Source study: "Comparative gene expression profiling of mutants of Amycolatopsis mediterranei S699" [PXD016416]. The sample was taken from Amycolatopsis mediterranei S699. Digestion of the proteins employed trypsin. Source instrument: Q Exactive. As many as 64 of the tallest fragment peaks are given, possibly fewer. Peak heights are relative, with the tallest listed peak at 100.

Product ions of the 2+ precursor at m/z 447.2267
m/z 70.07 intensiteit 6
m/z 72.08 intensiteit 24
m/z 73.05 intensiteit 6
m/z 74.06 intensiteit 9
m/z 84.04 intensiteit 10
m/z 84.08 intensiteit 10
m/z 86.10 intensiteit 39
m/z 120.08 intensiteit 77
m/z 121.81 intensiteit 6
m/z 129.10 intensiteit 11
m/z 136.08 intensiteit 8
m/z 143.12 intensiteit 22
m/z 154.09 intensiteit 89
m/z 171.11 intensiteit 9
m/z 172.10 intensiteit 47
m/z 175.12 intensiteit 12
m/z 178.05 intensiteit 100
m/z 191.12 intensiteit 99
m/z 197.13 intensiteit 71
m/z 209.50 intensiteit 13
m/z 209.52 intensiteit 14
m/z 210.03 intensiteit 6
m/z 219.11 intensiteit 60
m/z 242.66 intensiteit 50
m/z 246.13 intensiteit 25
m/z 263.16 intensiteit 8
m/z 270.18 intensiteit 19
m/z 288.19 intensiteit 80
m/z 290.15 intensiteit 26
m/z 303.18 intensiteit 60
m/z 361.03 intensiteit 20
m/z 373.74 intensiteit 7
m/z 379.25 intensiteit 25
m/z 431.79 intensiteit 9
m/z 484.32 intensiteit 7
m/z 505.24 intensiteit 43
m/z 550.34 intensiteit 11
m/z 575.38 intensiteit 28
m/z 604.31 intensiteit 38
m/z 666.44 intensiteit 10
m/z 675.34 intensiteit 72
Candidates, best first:
- AFAVSDQR, probability 99%
Calculated mass: 892.4403 Da
Precursor error: -1.6 ppm
Share of listed intensity explained: 41%
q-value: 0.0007
Protein match: Transcription-repair-coupling factor (mfd, A0A9R0P5Z1)
Species: Amycolatopsis mediterranei
Neutral mass: 892.439 Da
Residues the ladder does not order: A1-F2, S5-D6
Assignments: {"191.12": "a2", "120.08": "imm(F)", "675.34": "y6", "303.18": "y2", "219.11": "b2", "505.24": "y4", "604.31": "y5", "290.15": "b3", "72.08": "imm(V)", "175.12": "y1", "84.04": "imm(Q-NH3)"}